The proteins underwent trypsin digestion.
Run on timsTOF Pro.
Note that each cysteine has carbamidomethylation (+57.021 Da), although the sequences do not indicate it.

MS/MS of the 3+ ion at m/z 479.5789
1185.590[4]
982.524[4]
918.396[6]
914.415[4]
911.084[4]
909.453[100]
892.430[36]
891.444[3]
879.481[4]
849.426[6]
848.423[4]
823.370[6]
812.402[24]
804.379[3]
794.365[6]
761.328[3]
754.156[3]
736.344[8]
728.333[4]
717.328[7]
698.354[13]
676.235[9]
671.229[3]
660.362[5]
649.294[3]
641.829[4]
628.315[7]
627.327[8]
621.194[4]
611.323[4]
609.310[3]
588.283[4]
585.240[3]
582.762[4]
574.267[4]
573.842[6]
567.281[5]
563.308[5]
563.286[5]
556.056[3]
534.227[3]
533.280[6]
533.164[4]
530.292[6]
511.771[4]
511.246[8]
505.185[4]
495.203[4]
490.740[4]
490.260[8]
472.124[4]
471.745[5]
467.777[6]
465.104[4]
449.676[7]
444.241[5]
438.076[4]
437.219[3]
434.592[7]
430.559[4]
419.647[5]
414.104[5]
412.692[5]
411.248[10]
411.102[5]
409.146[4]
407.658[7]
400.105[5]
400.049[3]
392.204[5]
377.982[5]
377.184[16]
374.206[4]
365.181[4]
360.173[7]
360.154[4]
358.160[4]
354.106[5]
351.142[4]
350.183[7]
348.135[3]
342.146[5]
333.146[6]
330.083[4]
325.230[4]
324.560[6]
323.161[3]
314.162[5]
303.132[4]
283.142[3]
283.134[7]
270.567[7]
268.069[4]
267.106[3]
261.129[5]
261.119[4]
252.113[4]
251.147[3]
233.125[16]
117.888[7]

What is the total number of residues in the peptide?
Length: 13 residues.

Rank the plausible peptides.
GPPYLPNAHLSDR
P(correct): 99%

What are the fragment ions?
ion	m/z
y5^2+	314.162
y3-NH3	360.154
internal-PYL	374.206
y3	377.184
y4	490.260
y9^2+	511.771
internal-PNAHL	533.280
y5-H2O	609.310
y5	627.327
y11^2+	641.829
y6	698.354
y7	812.402
y8-H2O	891.444
y8-NH3	892.430
y8	909.453
y10	1185.590

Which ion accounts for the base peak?
m/z 909.453 is labelled y8, which refers to the last 8 residues (PNAHLSDR), charge 1+.